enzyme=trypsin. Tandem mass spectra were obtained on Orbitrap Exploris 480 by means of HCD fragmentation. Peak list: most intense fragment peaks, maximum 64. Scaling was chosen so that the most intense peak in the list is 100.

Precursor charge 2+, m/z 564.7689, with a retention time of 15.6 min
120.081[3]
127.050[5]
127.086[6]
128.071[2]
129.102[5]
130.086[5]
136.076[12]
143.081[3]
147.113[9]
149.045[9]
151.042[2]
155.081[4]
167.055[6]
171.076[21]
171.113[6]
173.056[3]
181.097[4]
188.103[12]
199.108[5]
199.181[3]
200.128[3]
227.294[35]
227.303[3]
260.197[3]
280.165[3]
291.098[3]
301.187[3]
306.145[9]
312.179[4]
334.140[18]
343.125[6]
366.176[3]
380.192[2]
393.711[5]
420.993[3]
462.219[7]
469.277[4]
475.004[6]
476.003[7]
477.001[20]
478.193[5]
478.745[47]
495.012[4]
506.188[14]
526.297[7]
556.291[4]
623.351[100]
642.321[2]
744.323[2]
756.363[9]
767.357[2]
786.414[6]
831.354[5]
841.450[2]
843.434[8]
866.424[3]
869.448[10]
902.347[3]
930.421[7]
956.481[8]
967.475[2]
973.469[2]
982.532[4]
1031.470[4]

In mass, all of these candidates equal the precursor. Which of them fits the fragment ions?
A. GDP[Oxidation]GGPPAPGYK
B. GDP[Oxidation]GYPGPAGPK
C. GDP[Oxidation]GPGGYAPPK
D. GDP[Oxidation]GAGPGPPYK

B (GDP[Oxidation]GYPGPAGPK). b and y ions matched in the spectrum: 8 for A, 14 for B, 8 for C and 8 for D.

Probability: 90%
Ions assigned: 623.351 y(7)+, 478.745 y(10)++, 171.076 int. P[Oxidation]G, 334.140 int. P[Oxidation]GY, 506.188 b(5)+, 136.076 immonium Y, 147.113 y(1)+, 956.481 y(10)+, 843.434 y(9)+, 526.297 y(6)+, 343.125 b(4)+, 786.414 y(8)+, 127.086 int. PG-CO, 129.102 y(1)-H2O+, 393.711 y(8)++, 130.086 y(1)-NH3+, 478.193 a(5)+, 155.081 int. PG, 469.277 y(5)+, 312.179 y(7)++, 301.187 y(3)+, 143.081 int. P[Oxidation]G-CO, 173.056 b(2)+, 380.192 int. PGPAG